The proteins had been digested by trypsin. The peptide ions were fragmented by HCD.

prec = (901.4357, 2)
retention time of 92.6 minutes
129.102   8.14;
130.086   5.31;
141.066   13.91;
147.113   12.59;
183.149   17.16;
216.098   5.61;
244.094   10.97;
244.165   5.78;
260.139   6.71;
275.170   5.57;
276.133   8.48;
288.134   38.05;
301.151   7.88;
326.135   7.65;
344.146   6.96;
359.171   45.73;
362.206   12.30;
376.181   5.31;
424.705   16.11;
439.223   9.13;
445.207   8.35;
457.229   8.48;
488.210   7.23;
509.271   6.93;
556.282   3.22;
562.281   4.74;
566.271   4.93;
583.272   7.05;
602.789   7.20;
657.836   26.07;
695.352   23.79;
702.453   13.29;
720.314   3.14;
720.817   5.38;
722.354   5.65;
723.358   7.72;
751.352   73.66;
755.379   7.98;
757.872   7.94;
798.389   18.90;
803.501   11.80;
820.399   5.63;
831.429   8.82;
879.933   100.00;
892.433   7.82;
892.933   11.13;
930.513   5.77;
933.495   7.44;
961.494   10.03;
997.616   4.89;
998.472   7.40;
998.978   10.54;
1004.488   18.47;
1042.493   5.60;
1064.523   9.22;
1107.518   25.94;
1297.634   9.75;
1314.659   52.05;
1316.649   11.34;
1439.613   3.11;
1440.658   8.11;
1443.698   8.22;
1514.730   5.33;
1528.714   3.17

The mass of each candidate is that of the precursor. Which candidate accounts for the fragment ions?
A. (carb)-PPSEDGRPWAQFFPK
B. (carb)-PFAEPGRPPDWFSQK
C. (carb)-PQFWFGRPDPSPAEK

B, (carb)-PFAEPGRPPDWFSQK. Count of matched b and y ions: 3 for A, 19 for B and 2 for C.

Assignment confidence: near certain, 99%
Ions assigned:
147.113,y1
275.170,y2
362.206,y3
509.271,y4
695.352,y5
1004.488,y8
1314.659,y11
657.836,y11++
1443.698,y12
722.354,y12++
1514.730,y13
757.872,y13++
141.066,b1
288.134,b2
359.171,b3
488.210,b4
798.389,b7
1107.518,b10
1440.658,b12
129.102,y1-H2O
130.086,y1-NH3
1297.634,y11-NH3
439.223,b8-H2O++
260.139,a2
892.433,p-H2O++
216.098,int(SQ)
445.207,int(FAEP)
892.933,p-H2O++ 13C